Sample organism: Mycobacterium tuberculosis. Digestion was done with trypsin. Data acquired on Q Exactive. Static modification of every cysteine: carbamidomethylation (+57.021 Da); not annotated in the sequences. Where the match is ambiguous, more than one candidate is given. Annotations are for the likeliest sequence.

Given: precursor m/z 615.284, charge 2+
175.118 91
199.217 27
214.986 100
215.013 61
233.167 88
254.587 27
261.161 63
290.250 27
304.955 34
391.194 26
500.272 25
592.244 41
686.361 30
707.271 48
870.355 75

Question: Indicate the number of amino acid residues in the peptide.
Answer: It contains 10 residues.

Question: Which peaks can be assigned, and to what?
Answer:
175.118	y1
592.244	y5
707.271	y6
870.355	y7
261.161	b2
233.167	a2

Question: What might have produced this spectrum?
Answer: LFVYDCAADR
Conf.: confident

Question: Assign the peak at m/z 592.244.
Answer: Ion: y5. m/z: 592.244. Corresponds to the last 5 residues (CAADR), charge 1+.